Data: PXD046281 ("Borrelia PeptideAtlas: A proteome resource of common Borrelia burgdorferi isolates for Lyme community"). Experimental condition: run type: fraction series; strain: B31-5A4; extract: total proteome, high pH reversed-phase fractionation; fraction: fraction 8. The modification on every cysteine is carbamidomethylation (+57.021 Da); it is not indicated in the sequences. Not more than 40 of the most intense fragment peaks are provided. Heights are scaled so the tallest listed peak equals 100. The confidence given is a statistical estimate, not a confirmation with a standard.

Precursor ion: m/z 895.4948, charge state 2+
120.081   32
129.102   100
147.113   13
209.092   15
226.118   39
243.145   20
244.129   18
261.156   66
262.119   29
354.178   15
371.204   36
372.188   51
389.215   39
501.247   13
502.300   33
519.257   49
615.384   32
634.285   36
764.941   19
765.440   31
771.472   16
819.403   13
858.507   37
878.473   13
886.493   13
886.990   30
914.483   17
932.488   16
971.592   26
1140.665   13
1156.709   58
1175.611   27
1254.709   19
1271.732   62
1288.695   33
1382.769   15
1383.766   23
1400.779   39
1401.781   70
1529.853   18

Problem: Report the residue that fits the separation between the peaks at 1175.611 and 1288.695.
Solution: The two peaks differ by 113.084; this matches leucine or isoleucine (L/I), residue mass 113.084.

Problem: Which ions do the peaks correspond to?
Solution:
m/z 120.081: imm(F)
m/z 129.102: y1-18
m/z 147.113: y1
m/z 243.145: y2-18
m/z 244.129: y2-17
m/z 261.156: y2
m/z 262.119: b2
m/z 371.204: y3-18
m/z 372.188: y3-17
m/z 389.215: y3
m/z 501.247: b4-18
m/z 502.300: y4
m/z 519.257: b4
m/z 615.384: y5
m/z 634.285: b5
m/z 764.941: y14^2+
m/z 765.440: y14^2+ 13C
m/z 771.472: y7
m/z 819.403: b7
m/z 858.507: y8
m/z 886.493: p-18^2+
m/z 886.990: p-17^2+
m/z 914.483: b8-18
m/z 932.488: b8
m/z 971.592: y9
m/z 1156.709: y11
m/z 1175.611: b11
m/z 1254.709: y12-17
m/z 1271.732: y12
m/z 1288.695: b12
m/z 1382.769: y13-18
m/z 1383.766: b13-18
m/z 1400.779: y13
m/z 1401.781: b13

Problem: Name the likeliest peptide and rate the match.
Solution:
1. FNKEN(+0.98)GKLSGVLIQNK (0.99)

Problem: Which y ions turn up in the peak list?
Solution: y1, y2, y3, y4, y5, y7, y8, y9, y11, y12, y13 and y14.

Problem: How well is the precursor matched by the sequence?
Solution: The error is +0.9 ppm relative to the theoretical m/z of 895.4940.

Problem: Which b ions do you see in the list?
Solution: b2, b4, b5, b7, b8, b11, b12 and b13.

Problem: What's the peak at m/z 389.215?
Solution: That peak, m/z 389.215, is y3: the last 3 residues (QNK), charge 1+.